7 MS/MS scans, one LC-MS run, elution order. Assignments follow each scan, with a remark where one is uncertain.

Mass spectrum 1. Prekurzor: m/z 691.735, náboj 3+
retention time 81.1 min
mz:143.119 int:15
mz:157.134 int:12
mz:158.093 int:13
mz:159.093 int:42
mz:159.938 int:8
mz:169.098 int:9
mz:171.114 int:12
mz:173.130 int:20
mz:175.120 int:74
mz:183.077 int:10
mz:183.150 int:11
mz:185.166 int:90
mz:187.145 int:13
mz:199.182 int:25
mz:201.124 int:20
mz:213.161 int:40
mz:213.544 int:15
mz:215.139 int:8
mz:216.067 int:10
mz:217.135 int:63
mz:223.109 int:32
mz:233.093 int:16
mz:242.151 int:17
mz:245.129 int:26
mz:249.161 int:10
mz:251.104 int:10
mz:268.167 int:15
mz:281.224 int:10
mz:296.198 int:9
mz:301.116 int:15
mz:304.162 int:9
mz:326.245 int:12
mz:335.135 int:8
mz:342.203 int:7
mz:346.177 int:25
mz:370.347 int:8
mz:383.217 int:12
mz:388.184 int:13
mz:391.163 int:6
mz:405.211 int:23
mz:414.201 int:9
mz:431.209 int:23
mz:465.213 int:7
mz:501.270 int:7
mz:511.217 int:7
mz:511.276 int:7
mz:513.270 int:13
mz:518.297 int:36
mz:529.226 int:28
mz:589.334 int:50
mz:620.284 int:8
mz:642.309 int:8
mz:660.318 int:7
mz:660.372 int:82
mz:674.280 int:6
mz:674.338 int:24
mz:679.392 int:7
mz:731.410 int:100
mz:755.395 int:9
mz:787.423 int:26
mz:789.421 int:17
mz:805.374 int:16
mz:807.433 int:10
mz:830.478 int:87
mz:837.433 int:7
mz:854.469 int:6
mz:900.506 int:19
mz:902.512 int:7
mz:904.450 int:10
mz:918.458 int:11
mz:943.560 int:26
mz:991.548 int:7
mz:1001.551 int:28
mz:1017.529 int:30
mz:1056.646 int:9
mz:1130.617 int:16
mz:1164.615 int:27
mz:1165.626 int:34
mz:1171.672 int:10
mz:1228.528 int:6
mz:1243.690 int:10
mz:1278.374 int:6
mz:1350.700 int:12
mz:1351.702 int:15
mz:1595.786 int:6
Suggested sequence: VLIYN(+0.98)GQLDIIVAAALTER (prob. 95%)
Matched peaks:
m/z 143.119: int VA-CO
m/z 158.093: y1-NH3
m/z 171.114: int VA
m/z 175.120: y1
m/z 185.166: a2
m/z 187.145: int LT-CO
m/z 213.161: b2
m/z 215.139: int LT
m/z 242.151: int QL
m/z 301.116: int N(+0.98)GQ
m/z 304.162: y2
m/z 326.245: b3
m/z 342.203: int LDI
m/z 388.184: y3-NH3
m/z 405.211: y3
m/z 414.201: int N(+0.98)GQL
m/z 501.270: y4-NH3
m/z 518.297: y4
m/z 589.334: y5
m/z 660.372: y6
m/z 731.410: y7
m/z 789.421: b7
m/z 830.478: y8
m/z 902.512: b8
m/z 943.560: y9
m/z 1017.529: b9
m/z 1056.646: y10
m/z 1130.617: b10
m/z 1171.672: y11
m/z 1243.690: b11

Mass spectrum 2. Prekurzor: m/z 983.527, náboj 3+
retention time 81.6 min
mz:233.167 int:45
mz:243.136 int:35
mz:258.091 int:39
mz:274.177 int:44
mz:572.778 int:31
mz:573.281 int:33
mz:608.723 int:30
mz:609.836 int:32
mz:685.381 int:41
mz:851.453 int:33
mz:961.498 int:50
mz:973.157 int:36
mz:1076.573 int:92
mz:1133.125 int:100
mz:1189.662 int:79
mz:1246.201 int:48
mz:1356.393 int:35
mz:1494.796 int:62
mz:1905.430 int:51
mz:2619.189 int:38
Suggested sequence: none found

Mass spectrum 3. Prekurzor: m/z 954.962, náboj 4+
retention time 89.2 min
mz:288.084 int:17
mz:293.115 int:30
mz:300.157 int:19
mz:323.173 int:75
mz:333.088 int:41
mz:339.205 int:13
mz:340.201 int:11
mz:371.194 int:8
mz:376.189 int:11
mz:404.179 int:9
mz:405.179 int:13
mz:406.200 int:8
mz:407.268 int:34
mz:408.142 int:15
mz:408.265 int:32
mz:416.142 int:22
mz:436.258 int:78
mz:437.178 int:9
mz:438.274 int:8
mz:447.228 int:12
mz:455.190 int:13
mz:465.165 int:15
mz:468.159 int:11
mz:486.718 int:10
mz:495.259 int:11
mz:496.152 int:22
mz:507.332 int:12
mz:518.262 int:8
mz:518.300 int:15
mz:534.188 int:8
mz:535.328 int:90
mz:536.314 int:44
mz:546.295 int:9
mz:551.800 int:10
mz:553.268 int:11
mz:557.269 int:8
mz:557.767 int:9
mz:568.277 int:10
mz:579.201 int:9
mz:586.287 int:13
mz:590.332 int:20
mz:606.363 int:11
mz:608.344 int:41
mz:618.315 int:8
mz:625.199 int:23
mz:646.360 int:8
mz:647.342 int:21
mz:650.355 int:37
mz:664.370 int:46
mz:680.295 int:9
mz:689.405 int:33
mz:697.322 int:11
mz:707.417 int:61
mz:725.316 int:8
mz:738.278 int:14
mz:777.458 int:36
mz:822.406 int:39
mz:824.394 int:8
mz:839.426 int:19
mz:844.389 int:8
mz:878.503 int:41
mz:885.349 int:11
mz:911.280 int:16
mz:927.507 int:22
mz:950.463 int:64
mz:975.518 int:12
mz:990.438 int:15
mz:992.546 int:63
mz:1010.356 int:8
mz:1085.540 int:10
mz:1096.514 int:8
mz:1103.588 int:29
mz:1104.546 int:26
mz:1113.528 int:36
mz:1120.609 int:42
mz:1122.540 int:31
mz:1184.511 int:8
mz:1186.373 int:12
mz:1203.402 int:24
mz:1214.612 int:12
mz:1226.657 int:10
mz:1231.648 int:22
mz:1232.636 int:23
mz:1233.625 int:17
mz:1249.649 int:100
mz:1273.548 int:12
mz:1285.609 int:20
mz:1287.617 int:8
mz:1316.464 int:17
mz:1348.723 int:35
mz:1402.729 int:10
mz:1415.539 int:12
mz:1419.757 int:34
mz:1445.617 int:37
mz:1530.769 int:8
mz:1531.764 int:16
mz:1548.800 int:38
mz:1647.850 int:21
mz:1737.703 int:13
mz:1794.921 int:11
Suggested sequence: ATPPQIVN(+0.98)GDQYC(+57.02)GDYELFVEAVEQNTLQEFLK (prob. 90%)
Matched peaks:
m/z 288.084: int N(+0.98)GD
m/z 293.115: int YE
m/z 300.157: int VEA
m/z 323.173: int PPQ
m/z 333.088: int C(+57.02)GD
m/z 339.205: int PQI
m/z 371.194: int LQE
m/z 376.189: int FVE
m/z 405.179: int QEF
m/z 406.200: int YEL
m/z 407.268: y3
m/z 408.142: int DYE
m/z 416.142: int N(+0.98)GDQ
m/z 436.258: int PPQI
m/z 438.274: int PQIV
m/z 447.228: int FVEA
m/z 465.165: int GDYE
m/z 495.259: b5
m/z 496.152: int YC(+57.02)GD
m/z 518.262: int LQEF
m/z 518.300: y4-H2O
m/z 535.328: int PPQIV
m/z 536.314: y4
m/z 551.800: y9-H2O++
m/z 553.268: int YELF
m/z 590.332: b6-H2O
m/z 608.344: b6
m/z 646.360: y5-H2O
m/z 647.342: y5-NH3
m/z 650.355: int PPQIVN(+0.98)
m/z 664.370: y5
m/z 689.405: b7-H2O
m/z 707.417: b7
m/z 777.458: y6
m/z 878.503: y7
m/z 950.463: precursor-H2O++++
m/z 975.518: y8-NH3
m/z 992.546: y8
m/z 1103.588: y9-NH3
m/z 1104.546: b11-H2O
m/z 1120.609: y9
m/z 1122.540: b11
m/z 1231.648: y10-H2O
m/z 1232.636: y10-NH3
m/z 1249.649: y10
m/z 1285.609: b12
m/z 1348.723: y11
m/z 1402.729: y12-NH3
m/z 1419.757: y12
m/z 1530.769: y13-H2O
m/z 1531.764: y13-NH3
m/z 1548.800: y13
m/z 1647.850: y14
m/z 1794.921: y15

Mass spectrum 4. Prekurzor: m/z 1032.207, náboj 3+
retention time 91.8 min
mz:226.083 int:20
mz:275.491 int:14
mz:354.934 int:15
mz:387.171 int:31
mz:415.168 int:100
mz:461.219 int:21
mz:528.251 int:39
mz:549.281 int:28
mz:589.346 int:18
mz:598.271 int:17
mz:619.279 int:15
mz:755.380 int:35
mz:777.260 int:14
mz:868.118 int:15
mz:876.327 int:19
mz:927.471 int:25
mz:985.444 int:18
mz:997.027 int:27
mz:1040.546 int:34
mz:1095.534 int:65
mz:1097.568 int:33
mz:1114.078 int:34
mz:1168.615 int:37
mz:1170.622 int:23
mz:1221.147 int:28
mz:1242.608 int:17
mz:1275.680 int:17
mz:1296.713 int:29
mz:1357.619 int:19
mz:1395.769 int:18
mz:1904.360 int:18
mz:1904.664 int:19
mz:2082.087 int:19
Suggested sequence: C(+39.99)SALLQVIFSPLEEEVKAGIYSKPGGYR (prob. 35%) or something unlisted (prob. 65%)
Matched peaks:
m/z 387.171: a4
m/z 415.168: b4
m/z 528.251: b5
m/z 549.281: y5
m/z 598.271: int PLEEE
m/z 755.380: b7
m/z 927.471: y8
m/z 997.027: y18++
m/z 1114.078: y20++
m/z 1168.615: y11
m/z 1170.622: y21++
m/z 1275.680: y23-NH3++
m/z 1296.713: y12
m/z 1395.769: y13

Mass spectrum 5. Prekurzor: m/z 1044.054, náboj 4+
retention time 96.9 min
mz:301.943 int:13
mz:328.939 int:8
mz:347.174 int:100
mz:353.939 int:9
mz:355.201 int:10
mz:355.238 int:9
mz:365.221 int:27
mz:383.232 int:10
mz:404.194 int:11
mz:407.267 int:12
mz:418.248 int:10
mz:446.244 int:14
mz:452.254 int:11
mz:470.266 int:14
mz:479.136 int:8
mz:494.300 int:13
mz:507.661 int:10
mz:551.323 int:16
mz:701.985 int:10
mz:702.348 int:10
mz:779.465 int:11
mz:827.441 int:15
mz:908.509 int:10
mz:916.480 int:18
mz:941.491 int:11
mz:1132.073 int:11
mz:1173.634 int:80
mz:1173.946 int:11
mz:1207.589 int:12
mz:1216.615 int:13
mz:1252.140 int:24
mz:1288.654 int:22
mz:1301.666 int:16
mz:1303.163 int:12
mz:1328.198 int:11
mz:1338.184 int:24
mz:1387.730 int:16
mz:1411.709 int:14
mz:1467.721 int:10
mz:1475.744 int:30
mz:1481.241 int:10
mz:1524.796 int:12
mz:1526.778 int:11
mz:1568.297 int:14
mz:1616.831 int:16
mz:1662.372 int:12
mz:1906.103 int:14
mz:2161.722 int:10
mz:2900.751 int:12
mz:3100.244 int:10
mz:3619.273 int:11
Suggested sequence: AQFVPLPVSVSVEFAVAATDC(+57.02)IAK(+57.02)EVVDPTKC(+57.02)NLLAEK (prob. 15%) or AQFVPLPVSVSVEFAVAATDC(+57.02)IAKE(+57.02)VVDPTKC(+57.02)NLLAEK (prob. 15%) or AQFVPLPVSVSVEFAVAATD(+57.02)C(+57.02)IAKEVVDPTKC(+57.02)NLLAEK (prob. 10%) or something unlisted (prob. 60%)
The doubt is over which residue is modified.
Matched peaks, assuming the first:
m/z 347.174: b3
m/z 383.232: int PVSV
m/z 407.267: int VPLP
m/z 418.248: a4
m/z 446.244: b4
m/z 470.266: int PVSVS
m/z 494.300: int PLPVS
m/z 1173.634: y10
m/z 1216.615: y21++
m/z 1252.140: y22++
m/z 1288.654: y11
m/z 1301.666: y23++
m/z 1328.198: y24-H2O++
m/z 1387.730: y12
m/z 1524.796: y27++
m/z 1568.297: y28++

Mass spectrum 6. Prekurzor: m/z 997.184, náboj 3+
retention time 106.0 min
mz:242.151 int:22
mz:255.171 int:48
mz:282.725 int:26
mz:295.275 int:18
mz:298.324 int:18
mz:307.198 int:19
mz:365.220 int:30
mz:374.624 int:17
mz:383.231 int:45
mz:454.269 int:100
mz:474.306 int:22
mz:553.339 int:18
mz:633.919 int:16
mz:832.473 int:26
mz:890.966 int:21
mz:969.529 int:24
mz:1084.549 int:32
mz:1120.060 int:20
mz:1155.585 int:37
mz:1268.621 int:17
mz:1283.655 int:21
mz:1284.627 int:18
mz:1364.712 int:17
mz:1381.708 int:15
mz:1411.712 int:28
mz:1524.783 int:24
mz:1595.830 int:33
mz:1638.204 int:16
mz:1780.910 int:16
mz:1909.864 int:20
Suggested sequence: (+27.99)-ILQAVQAAEDAAGQALQQADHTWATVVR (prob. 90%)
Matched peaks:
m/z 242.151: int LQ
m/z 255.171: b2
m/z 365.220: b3-H2O
m/z 383.231: b3
m/z 454.269: b4
m/z 474.306: y4
m/z 553.339: b5
m/z 832.473: y7
m/z 890.966: y16++
m/z 969.529: y8
m/z 1084.549: y9
m/z 1155.585: y10
m/z 1268.621: y24++
m/z 1283.655: y11
m/z 1411.712: y12
m/z 1524.783: y13
m/z 1595.830: y14
m/z 1780.910: y16

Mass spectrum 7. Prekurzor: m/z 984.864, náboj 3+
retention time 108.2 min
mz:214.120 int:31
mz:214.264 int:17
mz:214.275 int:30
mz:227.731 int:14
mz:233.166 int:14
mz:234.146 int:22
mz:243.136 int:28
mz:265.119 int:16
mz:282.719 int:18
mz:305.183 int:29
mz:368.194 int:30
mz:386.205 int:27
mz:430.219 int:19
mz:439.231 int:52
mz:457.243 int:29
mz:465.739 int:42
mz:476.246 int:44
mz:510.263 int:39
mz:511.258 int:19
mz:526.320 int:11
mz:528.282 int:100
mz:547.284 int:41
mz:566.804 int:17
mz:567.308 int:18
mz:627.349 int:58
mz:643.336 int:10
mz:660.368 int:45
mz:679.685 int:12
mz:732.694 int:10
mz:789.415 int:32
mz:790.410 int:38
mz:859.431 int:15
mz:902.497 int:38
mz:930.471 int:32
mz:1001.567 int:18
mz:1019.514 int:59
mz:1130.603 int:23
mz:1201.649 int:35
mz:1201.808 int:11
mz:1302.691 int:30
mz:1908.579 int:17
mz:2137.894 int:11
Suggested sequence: (+57.02)-VGATAAVYSAAILEYLTAEVLELAGNASK (prob. 70%) or something unlisted (prob. 30%)
Matched peaks:
m/z 214.120: b2
m/z 234.146: y2
m/z 243.136: int LE
m/z 305.183: y3
m/z 368.194: b4-H2O
m/z 386.205: b4
m/z 439.231: b5-H2O
m/z 457.243: b5
m/z 476.246: y5
m/z 510.263: b6-H2O
m/z 528.282: b6
m/z 547.284: y6
m/z 627.349: b7
m/z 643.336: y7-NH3
m/z 660.368: y7
m/z 789.415: y8
m/z 790.410: b8
m/z 859.431: b9-H2O
m/z 902.497: y9
m/z 930.471: b10-H2O
m/z 1001.567: y10
m/z 1019.514: b11
m/z 1130.603: y11
m/z 1201.649: y12
m/z 1302.691: y13

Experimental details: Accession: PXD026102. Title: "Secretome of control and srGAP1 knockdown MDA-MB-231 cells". The material is from Homo sapiens. The study asks how knockdown of the Rho GTPase-activating protein srGAP1 changes the proteins secreted by MDA-MB-231 breast cancer cells, in relation to metastasis. Conditioned media from control and srGAP1 shRNA knockdown cells were compared by label-free proteomics, with three biological replicates each measured in technical duplicate. The sample: strain: MDA-MB-231; material: conditioned medium (secretome); health: breast cancer; time: 48 h conditioning. The digestion used trypsin. MS/MS acquired on Q Exactive HF.